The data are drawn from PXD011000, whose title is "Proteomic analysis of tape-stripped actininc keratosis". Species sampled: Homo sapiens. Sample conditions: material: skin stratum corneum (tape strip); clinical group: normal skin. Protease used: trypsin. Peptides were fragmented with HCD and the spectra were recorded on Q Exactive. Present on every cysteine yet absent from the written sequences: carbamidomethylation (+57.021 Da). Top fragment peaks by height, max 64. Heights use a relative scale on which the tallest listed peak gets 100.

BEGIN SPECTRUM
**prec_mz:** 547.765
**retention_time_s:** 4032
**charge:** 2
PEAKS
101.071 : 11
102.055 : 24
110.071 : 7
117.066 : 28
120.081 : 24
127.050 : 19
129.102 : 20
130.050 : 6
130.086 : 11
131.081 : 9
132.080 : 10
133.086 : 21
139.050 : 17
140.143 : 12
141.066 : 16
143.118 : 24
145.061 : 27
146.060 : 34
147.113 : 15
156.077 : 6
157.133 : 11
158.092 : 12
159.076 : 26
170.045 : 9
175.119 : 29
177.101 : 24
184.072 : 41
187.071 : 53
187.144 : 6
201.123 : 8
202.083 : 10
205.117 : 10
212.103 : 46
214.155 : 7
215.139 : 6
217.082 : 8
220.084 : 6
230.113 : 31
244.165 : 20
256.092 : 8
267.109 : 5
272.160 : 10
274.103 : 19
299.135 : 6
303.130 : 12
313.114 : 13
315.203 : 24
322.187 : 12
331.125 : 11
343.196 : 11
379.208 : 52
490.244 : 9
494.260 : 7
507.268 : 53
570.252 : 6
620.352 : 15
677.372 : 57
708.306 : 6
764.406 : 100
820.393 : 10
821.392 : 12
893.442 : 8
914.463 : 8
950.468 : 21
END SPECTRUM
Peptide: GSGESGIQGFR (prob. 0.99)
Modified residues: none; Calculated mass: 1093.5152 Da; Share of listed intensity explained: 59%; Residues whose order the peaks leave open: G1-S2
Ion assignments:
ion	m/z
Q immonium	101.071
E immonium	102.055
a2	117.066
F immonium	120.081
b2-H2O	127.050
b2	145.061
y1-NH3	158.092
GE-CO internal	159.076
y1	175.119
b3-H2O	184.072
GE internal	187.071
b3	202.083
ES internal	217.082
SGE-H2O internal	256.092
SGE internal	274.103
a4	303.130
b4-H2O	313.114
y2	322.187
b4	331.125
y3	379.208
y4-NH3	490.244
y4	507.268
b7-H2O	570.252
y5	620.352
y6	677.372
y7	764.406
y8	893.442
y9	950.468